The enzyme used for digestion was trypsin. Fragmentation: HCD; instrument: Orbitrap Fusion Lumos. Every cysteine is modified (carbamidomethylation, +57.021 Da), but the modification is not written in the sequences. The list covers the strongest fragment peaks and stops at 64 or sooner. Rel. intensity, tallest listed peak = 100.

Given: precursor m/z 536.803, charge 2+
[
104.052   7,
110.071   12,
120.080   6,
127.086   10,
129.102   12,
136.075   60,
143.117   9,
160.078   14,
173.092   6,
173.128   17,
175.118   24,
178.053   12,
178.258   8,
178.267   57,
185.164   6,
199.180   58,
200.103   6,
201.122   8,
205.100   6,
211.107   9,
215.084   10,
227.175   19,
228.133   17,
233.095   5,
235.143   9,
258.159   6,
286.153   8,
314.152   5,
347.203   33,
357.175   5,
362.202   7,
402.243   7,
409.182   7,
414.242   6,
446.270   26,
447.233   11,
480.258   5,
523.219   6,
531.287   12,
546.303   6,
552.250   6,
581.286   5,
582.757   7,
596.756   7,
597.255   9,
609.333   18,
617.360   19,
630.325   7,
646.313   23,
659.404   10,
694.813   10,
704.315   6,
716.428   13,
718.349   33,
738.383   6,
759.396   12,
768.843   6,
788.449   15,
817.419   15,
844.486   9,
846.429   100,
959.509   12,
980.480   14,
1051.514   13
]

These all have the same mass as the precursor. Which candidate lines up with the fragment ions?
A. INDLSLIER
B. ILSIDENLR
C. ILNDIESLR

Candidate B, ILSIDENLR. b and y ions that find a matching peak: 5 for A, 9 for B and 6 for C.

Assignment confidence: firm, 99%
Marked peaks:
ion	m/z
y7	846.429
a2	199.180
y1	175.118
y5	646.313
b2	227.175
y4	531.287
y8	959.509
y6	759.396
y3	402.243
int ENL	357.175
y8++	480.258